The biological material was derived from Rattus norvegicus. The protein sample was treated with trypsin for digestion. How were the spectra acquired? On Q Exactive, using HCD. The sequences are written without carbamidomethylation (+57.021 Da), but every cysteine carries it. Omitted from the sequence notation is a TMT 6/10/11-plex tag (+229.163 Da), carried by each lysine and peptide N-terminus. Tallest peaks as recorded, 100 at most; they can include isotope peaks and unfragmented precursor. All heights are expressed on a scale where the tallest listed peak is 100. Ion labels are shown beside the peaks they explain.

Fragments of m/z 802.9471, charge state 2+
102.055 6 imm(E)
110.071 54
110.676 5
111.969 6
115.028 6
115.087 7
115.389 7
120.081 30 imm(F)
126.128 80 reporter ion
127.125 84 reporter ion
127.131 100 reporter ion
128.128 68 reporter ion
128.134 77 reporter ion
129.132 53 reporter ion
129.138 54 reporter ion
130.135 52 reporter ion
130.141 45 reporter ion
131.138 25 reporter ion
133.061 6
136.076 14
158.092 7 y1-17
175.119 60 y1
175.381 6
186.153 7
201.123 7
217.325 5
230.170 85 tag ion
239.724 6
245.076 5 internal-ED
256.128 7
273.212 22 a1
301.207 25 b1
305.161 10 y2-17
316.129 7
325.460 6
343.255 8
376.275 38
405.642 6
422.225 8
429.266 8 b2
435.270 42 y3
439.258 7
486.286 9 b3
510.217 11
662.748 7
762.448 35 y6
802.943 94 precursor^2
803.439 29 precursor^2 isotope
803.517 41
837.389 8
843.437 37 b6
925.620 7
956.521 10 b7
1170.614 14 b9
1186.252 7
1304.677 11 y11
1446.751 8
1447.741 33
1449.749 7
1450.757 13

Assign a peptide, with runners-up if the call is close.
AQGLEDLVDIFR - 99%

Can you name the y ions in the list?
y1, y3, y6 and y11.

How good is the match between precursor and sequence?
The m/z should be 802.9459 in theory, so the error is +1.5 ppm.

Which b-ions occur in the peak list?
b1, b2, b3, b6, b7 and b9.